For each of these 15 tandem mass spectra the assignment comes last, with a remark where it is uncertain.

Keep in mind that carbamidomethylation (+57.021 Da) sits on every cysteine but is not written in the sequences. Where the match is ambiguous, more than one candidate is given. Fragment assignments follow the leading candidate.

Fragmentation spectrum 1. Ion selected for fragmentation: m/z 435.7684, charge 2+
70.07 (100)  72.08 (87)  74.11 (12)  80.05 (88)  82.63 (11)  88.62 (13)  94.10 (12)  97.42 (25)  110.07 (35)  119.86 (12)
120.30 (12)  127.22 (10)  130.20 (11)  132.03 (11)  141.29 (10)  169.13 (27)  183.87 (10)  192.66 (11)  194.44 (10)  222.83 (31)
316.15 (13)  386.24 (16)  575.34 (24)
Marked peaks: 70.07 P immonium, 72.08 V immonium, 169.13 a2, 575.34 y5, 386.24 y7^2, 316.15 int(VSE)
Hits:
1. VPVSEVIK 90%
Formula: C40H71N9O12 | Backbone bonds with an ion: 2 of 7 | From protein: DNA primase DnaG (dnaG, A0A060HGP2) | Species: Nitrososphaera viennensis

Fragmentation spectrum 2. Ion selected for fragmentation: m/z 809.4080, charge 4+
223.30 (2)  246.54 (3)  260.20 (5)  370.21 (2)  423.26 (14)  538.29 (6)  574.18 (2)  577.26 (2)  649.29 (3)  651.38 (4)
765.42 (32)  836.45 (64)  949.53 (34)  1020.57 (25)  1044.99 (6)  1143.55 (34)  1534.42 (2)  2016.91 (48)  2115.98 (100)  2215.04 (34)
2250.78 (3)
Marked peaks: 2115.98 b19, 836.45 y7, 2016.91 b18, 949.53 y8, 2215.04 b20, 765.42 y6, 1020.57 y9, 423.26 y3, 538.29 y4, 260.20 y2, 651.38 y5, 649.29 b17^3, 370.21 int(ALAN)
Hits:
1. TLDDALRNDESEEVRDSAVVALANLDYIK 90%
Formula: C137H224N38O52 | Backbone bonds with an ion: 11 of 28 | From protein: Putative HEAT repeat-containing PBS lyase (NVIE_015500, A0A060HGS4) | Species: Nitrososphaera viennensis

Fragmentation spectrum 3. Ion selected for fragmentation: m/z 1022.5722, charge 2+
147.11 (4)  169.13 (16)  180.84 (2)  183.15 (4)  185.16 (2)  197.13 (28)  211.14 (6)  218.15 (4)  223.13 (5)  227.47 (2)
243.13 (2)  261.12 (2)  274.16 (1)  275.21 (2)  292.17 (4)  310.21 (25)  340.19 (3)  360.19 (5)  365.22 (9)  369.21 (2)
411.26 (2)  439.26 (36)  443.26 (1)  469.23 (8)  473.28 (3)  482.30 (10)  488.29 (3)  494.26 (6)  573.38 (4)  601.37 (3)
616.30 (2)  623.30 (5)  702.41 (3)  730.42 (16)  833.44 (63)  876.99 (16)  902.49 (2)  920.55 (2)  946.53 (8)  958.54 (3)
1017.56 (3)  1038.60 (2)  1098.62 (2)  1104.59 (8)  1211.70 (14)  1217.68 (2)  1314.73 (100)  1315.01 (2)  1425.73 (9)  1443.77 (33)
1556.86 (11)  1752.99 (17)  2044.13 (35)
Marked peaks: 1314.73 y12, 833.44 y7, 439.26 int(PVIE), 2044.13 precursor, 1443.77 y13, 197.13 int(PV), 310.21 int(PVI), 1752.99 y16, 169.13 int(PV-CO), 876.99 y16^2, 730.42 b6, 1211.70 b11, 1556.86 y14, 482.30 int(PISAI), 365.22 y3, 946.53 y8, 469.23 int(PIEE), 1104.59 y10, 211.14 int(PI), 494.26 y4, 360.19 int(YPV), 623.30 y5, 147.11 y1, 292.17 b2, 218.15 y2, 573.38 a5, 183.15 int(PI-CO), 1017.56 y9, 340.19 int(IEP), 601.37 b5, 473.28 int(YPVI), 702.41 b13-H2O^2, 488.29 b4, 369.21 int(PISA), 616.30 int(PIEEF), 1098.62 b10, 1217.68 y11, 243.13 int(IE), 261.12 int(YP), 274.16 b2-H2O
Hits:
1. KYPVIEPISAIPIEEFAK 99%
Formula: C98H154N20O27 | Backbone bonds with an ion: 14 of 17 | From protein: Mannosyl-3-phosphoglycerate synthase (mngA, A0A060HDM7) | Species: Nitrososphaera viennensis

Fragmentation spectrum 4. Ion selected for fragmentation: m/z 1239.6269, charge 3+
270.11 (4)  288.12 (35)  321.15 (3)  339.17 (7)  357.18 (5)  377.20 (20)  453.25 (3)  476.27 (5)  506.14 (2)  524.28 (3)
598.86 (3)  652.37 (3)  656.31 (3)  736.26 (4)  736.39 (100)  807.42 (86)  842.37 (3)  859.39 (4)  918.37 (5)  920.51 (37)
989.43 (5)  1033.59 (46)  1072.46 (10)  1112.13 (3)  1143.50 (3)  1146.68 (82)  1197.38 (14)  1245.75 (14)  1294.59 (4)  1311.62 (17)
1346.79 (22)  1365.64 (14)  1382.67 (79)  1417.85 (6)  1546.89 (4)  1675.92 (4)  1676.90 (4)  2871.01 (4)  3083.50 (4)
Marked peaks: 736.39 y6, 807.42 y7, 1146.68 y10, 1382.67 b15, 1033.59 y9, 920.51 y8, 1346.79 y12, 377.20 y3, 1311.62 b14, 1365.64 b15-NH3, 1245.75 y11, 1417.85 y13, 476.27 y4, 357.18 int(PAST), 1294.59 b14-NH3, 1546.89 y14, 1675.92 y15, 859.39 b8, 453.25 int(PAAAAA), 842.37 b8-NH3, 656.31 b14^2
Hits:
1. AENNNSTKPAAAAAAPASTMTAEEATVIILAPYVTEK 90%
Formula: C160H262N42O57S | Backbone bonds with an ion: 15 of 36 | From protein: Large ribosomal subunit protein uL23 (rpl23p, A0A060HMA4) | Species: Nitrososphaera viennensis

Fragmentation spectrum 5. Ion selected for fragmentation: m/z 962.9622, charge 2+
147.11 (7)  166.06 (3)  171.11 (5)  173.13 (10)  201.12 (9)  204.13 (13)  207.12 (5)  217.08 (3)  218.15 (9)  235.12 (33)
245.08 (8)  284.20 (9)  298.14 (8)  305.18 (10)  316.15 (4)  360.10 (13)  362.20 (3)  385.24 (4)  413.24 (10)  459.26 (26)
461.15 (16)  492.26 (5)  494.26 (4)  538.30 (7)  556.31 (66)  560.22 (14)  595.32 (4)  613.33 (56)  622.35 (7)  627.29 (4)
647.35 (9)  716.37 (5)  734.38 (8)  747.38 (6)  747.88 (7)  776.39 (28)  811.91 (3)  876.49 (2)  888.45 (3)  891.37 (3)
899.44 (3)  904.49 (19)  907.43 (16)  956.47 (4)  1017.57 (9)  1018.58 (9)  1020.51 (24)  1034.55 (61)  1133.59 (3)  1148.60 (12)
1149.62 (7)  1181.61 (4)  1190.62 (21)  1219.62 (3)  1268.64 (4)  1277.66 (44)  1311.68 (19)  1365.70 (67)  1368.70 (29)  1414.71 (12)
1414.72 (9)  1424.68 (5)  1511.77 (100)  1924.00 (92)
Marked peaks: 1365.70 y12, 1034.55 y9, 461.15 int(TDED), 560.22 b5, 360.10 int(DED), 173.13 a2, 201.12 b2, 218.15 y2, 298.14 b3-H2O, 147.11 y1, 622.35 y5, 494.26 y4, 1268.64 y11, 316.15 b3, 1181.61 y10, 891.37 b8
Hits:
1. VTDEDPSFPSLDKFEAK 98%
Formula: C86H129N19O31 | Backbone bonds with an ion: 10 of 16 | From protein: RPA-like protein (NVIE_024700, A0A060HJJ6) | Species: Nitrososphaera viennensis

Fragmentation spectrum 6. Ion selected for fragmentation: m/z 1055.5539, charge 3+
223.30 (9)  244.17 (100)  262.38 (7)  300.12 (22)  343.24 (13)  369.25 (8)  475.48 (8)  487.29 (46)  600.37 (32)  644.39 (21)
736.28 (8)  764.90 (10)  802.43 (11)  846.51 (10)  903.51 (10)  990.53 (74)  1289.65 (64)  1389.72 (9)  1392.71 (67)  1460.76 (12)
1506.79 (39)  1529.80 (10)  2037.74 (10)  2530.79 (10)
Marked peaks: 244.17 y2, 990.53 b10, 1392.71 y13, 1289.65 b13, 487.29 y5, 600.37 y6, 300.12 int(PSD), 644.39 b6, 343.24 y3, 764.90 b16-H2O^2, 903.51 b9, 846.51 y8
Hits:
1. RIGFAVTGTSPSDVASLIDSNTEFVIGSVPK 90%
Formula: C140H226N36O47 | Backbone bonds with an ion: 10 of 30 | From protein: AAA family ATPase, CDC48 subfamily (cdc48-5, A0A060HSK4) | Species: Nitrososphaera viennensis

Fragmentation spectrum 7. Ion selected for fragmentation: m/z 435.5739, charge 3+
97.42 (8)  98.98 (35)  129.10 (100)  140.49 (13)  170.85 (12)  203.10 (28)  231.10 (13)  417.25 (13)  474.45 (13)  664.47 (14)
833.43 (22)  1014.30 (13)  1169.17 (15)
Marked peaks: 203.10 a2, 833.43 y7, 417.25 y3, 231.10 b2
Hits:
1. TEIKLTSDELR 90%
Formula: C55H97N15O21 | Backbone bonds with an ion: 3 of 10 | From protein: Probable transcription termination protein NusA (nusA, A0A060HPV4) | Species: Nitrososphaera viennensis

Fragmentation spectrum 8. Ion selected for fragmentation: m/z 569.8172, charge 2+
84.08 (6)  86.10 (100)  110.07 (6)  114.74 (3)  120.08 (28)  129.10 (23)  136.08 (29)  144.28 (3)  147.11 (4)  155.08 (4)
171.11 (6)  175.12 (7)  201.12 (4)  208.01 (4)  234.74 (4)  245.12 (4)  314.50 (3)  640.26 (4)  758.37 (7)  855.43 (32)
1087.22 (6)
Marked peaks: 86.10 L/I immonium, 855.43 y7, 136.08 Y immonium, 758.37 y6, 175.12 y1, 171.11 b2, 155.08 int(PG)
Hits:
1. GLIPGTYYVR 90%
Formula: C54H83N13O14 | Backbone bonds with an ion: 4 of 9 | From protein: DNA polymerase (dpo, A0A060HR17) | Species: Nitrososphaera viennensis

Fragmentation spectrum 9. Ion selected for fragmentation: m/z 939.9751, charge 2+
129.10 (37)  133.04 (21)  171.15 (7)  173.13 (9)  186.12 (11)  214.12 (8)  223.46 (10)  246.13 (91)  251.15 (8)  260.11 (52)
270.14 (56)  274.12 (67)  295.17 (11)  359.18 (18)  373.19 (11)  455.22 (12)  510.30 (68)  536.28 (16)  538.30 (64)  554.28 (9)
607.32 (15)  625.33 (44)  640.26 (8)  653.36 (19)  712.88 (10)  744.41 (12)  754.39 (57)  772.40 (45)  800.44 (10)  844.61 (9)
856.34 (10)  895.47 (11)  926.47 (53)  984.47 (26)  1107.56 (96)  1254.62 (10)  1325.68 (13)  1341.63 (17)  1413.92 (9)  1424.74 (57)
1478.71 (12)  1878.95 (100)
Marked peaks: 1878.95 precursor, 1107.56 y10, 246.13 int(CL-CO), 510.30 a5, 274.12 int(CL), 538.30 b5, 754.39 b7-H2O, 1424.74 b14, 270.14 b3-H2O, 260.11 int(VC), 772.40 b7, 625.33 b6, 984.47 b9, 133.04 C(cam) immonium, 359.18 int(VVC), 1341.63 y12, 607.32 b6-H2O, 1325.68 b13, 1478.71 y13, 373.19 int(VCL), 186.12 int(GK), 295.17 y2, 895.47 y8, 712.88 b14^2, 1254.62 y11, 554.28 y10^2, 173.13 a2, 251.15 int(LH)
Hits:
1. LSSLHSFPDGGKVVCLY 99%
Formula: C85H131N21O25S | Backbone bonds with an ion: 8 of 16 | From protein: Putative CRISPR-associated protein Cas5d (cas5-1, A0A060HR59) | Species: Nitrososphaera viennensis

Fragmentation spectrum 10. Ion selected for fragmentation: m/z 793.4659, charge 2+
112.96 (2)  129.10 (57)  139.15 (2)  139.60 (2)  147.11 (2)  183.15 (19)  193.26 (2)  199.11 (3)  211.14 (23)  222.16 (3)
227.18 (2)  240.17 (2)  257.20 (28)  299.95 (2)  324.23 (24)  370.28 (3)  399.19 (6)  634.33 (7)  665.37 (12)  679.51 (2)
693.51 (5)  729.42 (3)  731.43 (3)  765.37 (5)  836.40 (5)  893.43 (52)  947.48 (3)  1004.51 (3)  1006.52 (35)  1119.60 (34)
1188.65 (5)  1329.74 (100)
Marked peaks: 1329.74 y13, 893.43 y9, 1006.52 y10, 1119.60 y11, 257.20 b2, 324.23 int(PIL), 211.14 int(PI), 183.15 int(PI-CO), 665.37 y13^2, 634.33 y6, 836.40 y8, 693.51 b6, 765.37 y7, 729.42 y14^2, 240.17 b2-NH3, 227.18 int(IL)
Hits:
1. KKPILIGAMGGPFTR 99%
Formula: C73H124N20O17S | Backbone bonds with an ion: 8 of 14 | From protein: CoA-binding protein (NVIE_003120, A0A060HMT2) | Species: Nitrososphaera viennensis

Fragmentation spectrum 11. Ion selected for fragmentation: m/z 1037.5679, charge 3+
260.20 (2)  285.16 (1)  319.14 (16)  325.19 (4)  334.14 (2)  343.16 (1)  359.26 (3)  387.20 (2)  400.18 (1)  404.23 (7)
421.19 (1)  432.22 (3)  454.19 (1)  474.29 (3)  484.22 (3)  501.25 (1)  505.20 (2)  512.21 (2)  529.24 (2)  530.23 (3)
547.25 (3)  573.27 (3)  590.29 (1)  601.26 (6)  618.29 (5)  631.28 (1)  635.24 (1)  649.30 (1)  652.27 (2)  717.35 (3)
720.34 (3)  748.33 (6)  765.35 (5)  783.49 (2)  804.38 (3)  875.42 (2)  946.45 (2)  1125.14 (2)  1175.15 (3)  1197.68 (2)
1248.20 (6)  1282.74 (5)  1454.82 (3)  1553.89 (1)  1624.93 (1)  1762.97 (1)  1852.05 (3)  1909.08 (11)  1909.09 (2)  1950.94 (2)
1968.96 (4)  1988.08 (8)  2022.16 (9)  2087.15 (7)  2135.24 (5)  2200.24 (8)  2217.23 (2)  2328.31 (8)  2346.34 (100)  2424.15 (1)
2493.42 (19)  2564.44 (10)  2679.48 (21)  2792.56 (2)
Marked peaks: 2346.34 y22, 2679.48 y25, 2493.42 y23, 319.14 b3, 1909.08 y18, 2564.44 y24, 2022.16 y19, 2328.31 y22-H2O, 404.23 a4, 748.33 b7-NH3, 601.26 b6-NH3, 765.35 b7, 618.29 b6, 2135.24 y20, 1282.74 y24^2, 325.19 int(PNL), 547.25 b5, 530.23 b5-NH3, 474.29 y4, 359.26 y3, 1852.05 y17, 432.22 b4, 1454.82 y12, 783.49 y7, 334.14 int(DAF), 2792.56 y26, 529.24 b5-H2O, 1197.68 y10, 1125.14 y21^2, 260.20 y2, 1553.89 y13, 1624.93 y14, 285.16 int(GNI), 343.16 int(NID), 590.29 a6, 400.18 int(GNID)
Hits:
1. FGNIDAFPNLLGGGLAVKEEREPLVDVIK 99%
Formula: C142H228N36O42 | Backbone bonds with an ion: 18 of 28 | From protein: Heat shock protein Hsp20 (hsp20-4, A0A060HNB5) | Species: Nitrososphaera viennensis

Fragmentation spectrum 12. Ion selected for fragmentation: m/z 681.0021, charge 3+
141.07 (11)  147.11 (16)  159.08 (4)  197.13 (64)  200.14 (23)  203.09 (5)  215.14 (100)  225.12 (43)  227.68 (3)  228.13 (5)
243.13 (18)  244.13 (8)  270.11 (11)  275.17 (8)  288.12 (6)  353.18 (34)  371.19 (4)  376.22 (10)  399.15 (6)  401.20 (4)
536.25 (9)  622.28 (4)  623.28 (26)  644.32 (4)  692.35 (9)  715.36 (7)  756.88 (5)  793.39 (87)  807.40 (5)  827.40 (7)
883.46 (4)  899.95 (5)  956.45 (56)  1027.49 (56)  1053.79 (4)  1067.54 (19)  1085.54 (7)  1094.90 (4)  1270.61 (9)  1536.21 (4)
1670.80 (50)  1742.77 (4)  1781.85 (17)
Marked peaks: 215.14 a2, 793.39 y8, 956.45 y9, 1027.49 y10, 1670.80 y16, 225.12 b2-H2O, 353.18 b3-H2O, 623.28 y6, 200.14 y2-H2O, 1067.54 b10-H2O, 243.13 b2, 1781.85 y17-NH3, 147.11 y1, 141.07 int(GT-H2O), 270.11 int(GTE-H2O), 376.22 y4, 536.25 y5, 692.35 y13^2, 1270.61 y12, 275.17 y3, 244.13 int(DK), 827.40 y16-NH3^2, 1085.54 b10, 288.12 int(GTE), 756.88 y14^2, 807.40 y15^2, 899.95 y17^2, 159.08 int(GT), 371.19 b3, 401.20 int(GTEL)
Hits:
1. ELQGTELDKAYIGSCTGAK 99%
Formula: C86H141N23O32S | Backbone bonds with an ion: 14 of 18 | From protein: 3-isopropylmalate dehydratase large subunit (leuC2, A0A060HQ52) | Species: Nitrososphaera viennensis

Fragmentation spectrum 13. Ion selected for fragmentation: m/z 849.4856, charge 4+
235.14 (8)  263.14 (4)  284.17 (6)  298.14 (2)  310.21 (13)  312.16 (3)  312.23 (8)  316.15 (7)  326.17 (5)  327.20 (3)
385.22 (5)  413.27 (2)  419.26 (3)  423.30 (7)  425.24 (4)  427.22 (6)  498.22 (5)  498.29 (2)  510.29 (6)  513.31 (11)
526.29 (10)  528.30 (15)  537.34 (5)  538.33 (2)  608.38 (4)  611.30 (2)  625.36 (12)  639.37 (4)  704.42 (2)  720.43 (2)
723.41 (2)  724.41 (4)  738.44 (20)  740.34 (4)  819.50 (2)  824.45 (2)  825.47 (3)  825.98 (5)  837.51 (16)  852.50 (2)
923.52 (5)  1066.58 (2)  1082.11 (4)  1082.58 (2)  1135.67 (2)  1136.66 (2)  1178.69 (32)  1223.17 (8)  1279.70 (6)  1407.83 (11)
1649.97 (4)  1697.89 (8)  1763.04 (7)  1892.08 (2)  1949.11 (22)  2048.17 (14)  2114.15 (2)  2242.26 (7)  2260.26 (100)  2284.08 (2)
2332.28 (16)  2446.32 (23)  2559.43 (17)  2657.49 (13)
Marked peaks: 2260.26 y20, 1178.69 y10, 1949.11 y17, 738.44 b7, 837.51 b8, 528.30 b5, 2048.17 y18, 2657.49 y24, 310.21 int(PIV), 625.36 b6, 1407.83 y12, 513.31 y4, 1223.17 y22^2, 312.23 b3, 316.15 int(VTD), 423.30 int(PIVL), 1763.04 y15, 2242.26 y20-H2O, 510.29 b5-H2O, 284.17 y2, 1279.70 y23^2, 427.22 int(TDPI), 498.22 int(PDVGE), 537.34 int(PIVLN), 326.17 int(DPI), 385.22 y3, 608.38 int(PIVLNA), 425.24 int(DPIV), 1082.11 y19^2, 1649.97 y14, 312.16 int(PDV), 327.20 int(VLN), 1892.08 y16, 819.50 b8-H2O, 611.30 int(PDVGEI), 704.42 y12^2, 298.14 int(VTD-H2O), 413.27 b4, 1135.67 b11, 723.41 y6-H2O, 720.43 b7-H2O
Hits:
1. IVVTDPIVLNAPDVGEIEITKPINLIDKTHK 99%
Formula: C154H260N38O47 | Backbone bonds with an ion: 19 of 30 | From protein: Uncharacterized protein (NVIE_001500, A0A060HFG1) | Species: Nitrososphaera viennensis

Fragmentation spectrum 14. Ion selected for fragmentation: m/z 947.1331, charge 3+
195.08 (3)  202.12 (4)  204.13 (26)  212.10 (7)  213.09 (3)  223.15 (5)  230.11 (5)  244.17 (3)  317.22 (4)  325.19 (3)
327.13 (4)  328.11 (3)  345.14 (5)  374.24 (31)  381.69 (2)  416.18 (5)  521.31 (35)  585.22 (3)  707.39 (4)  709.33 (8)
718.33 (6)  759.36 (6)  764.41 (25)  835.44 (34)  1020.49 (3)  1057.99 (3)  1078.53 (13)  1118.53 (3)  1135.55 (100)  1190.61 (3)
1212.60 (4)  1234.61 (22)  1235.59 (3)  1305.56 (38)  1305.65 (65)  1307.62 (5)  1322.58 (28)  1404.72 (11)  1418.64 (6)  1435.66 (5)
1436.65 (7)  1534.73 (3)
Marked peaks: 1135.55 y11, 1305.65 y13, 1305.56 b12-NH3, 521.31 y5, 835.44 y8, 374.24 y4, 1322.58 b12, 204.13 y2, 764.41 y7, 1234.61 y12, 1078.53 y10, 1404.72 y14, 709.33 b13-H2O^2, 212.10 b2-H2O, 1418.64 b13-NH3, 718.33 b13^2, 759.36 b14-NH3^2, 1435.66 b13, 416.18 b4, 345.14 b3, 230.11 b2, 1212.60 y23^2, 707.39 y6, 327.13 b3-H2O, 202.12 a2, 317.22 y3, 1534.73 b14, 585.22 b6-NH3, 1057.99 b21-H2O^2, 1118.53 y11-NH3, 328.11 b3-NH3, 213.09 b2-NH3
Hits:
1. QTDAGEMTRFNALVAVGNEAGWFGIGK 99%
Formula: C125H191N35O39S | Backbone bonds with an ion: 16 of 26 | From protein: Small ribosomal subunit protein uS5 (rps5p, A0A060HQ02) | Species: Nitrososphaera viennensis

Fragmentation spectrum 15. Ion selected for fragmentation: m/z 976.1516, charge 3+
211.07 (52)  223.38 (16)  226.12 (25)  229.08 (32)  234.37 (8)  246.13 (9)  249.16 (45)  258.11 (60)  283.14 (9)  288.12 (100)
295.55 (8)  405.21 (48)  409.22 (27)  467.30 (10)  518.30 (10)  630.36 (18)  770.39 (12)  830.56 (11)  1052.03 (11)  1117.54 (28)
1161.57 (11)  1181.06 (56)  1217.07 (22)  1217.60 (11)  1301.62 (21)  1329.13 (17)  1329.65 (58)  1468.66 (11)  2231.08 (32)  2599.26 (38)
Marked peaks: 1181.06 y19^2, 409.22 y3, 1329.13 y23^2, 770.39 y6, 1052.03 y17^2
Hits:
1. VGIGPAAEEAYLRPETCQTIFVDFSR 60%

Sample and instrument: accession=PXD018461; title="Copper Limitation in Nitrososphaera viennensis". Species: Nitrososphaera viennensis EN76. Biomass filtered, bead-beating lysis, TRIzol protein extraction, methanol/acetone wash, in-solution Lys-C/trypsin digestion, desalting; 0.5 µg peptides on EASY-Spray C18, label-free DDA HCD on Q Exactive Plus. The peptides result from digestion with trypsin. The experiment used Q Exactive Plus as its mass spectrometer. Peaks come from MaxQuant's processed lists, in which most multiply charged fragments are given as 1+.